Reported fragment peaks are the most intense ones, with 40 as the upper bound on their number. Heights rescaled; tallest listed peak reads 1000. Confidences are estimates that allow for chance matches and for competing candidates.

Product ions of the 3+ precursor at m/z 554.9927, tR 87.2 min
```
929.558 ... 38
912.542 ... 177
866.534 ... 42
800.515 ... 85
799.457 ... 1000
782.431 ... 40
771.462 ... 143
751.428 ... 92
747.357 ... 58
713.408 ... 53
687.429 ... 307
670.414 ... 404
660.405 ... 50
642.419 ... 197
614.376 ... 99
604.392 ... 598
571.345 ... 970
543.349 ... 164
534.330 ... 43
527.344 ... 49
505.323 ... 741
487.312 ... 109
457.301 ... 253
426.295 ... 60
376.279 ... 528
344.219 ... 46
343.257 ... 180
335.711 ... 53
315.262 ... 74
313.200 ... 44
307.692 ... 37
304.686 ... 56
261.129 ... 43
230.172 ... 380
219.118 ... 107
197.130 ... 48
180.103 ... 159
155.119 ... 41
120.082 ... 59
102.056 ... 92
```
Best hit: [TMT6plex]-LNNVEIM[Oxidation]VEK[TMT6plex], 99%
Modifications: a TMT 6/10/11-plex tag on the N-terminus, oxidation on M7 and a TMT 6/10/11-plex tag on K10
Chemical formula: C67[13C]8H129N15[15N]2O22S
Mass error: +8.1 ppm
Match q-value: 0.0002
Source protein: DNA-directed RNA polymerase subunit alpha (rpoA, B8G1Z4)
Fragment matches: 102.056: imm E | 230.172: cleaved tag | 261.129: int IM[Oxidation] | 315.262: a1 | 343.257: b1 | 376.279: y1 | 457.301: b2 | 487.312: y2-H2O | 505.323: y2 | 543.349: a3 | 571.345: b3 | 604.392: y3 | 642.419: a4 | 670.414: b4 | 687.429: y4-CH4SO | 751.428: y4 | 771.462: a5 | 782.431: b5-NH3 | 799.457: b5 | 800.515: y5-CH4SO | 912.542: b6 | 929.558: y6-CH4SO

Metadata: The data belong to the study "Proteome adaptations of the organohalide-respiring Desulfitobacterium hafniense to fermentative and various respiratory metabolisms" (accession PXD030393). The origin of the sample is Desulfitobacterium hafniense DCB-2. Experimental condition: strain: DCB-2; material: cells; extract: OFF-Gel peptide fraction; fraction: 01. Digestion enzyme: trypsin. Fragmentation by HCD; spectra measured on Orbitrap Fusion Lumos.